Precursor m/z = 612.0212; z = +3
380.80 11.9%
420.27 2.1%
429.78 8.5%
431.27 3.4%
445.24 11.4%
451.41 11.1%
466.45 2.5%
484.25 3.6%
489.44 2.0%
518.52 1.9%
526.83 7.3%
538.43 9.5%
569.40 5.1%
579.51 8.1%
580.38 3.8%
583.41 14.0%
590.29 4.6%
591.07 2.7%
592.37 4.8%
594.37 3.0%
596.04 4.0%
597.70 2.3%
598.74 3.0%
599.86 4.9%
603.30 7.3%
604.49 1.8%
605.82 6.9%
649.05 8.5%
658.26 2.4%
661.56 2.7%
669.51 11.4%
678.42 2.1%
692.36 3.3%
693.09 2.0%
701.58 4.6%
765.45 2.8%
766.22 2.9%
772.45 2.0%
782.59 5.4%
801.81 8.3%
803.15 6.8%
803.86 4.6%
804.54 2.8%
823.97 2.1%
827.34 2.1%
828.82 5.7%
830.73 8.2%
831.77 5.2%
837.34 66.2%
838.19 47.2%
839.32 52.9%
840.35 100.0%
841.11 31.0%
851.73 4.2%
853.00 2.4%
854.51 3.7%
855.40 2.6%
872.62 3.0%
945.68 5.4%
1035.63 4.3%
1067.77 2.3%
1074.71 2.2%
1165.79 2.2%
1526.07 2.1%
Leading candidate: (+304.21)-ALRDEYIMSK(+304.21)
Confidence: very high
Modifications: a TMTpro tag on the N-terminus and a TMTpro tag on K10
Cleavages seen: 7 of 9
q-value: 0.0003
Protein's organism: Homo sapiens
Neutral mass: 1833.042 Da
Fragment annotation: {"b7²⁺": 583.41, "b4²⁺": 380.80, "b5²⁺": 445.24, "y3": 669.51, "y1": 451.41, "y2": 538.43, "b8²⁺": 649.05, "b6²⁺": 526.83, "y5": 945.68, "y4": 782.59, "b6-NH3": 1035.63, "b9²⁺": 692.36, "b5-NH3": 872.62, "b7": 1165.79, "y6": 1074.71, "b2": 489.44}

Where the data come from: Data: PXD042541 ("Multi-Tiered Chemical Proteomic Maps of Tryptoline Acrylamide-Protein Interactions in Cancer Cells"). The sample was sourced from Homo sapiens. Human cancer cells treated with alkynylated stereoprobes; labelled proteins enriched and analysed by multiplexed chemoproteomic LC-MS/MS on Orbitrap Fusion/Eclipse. Recorded for this sample: strain: Ramos; material: cells. Digestion: trypsin. Fragmentation technique: CID. MS2 resolution: low (0.5 m/z tolerance).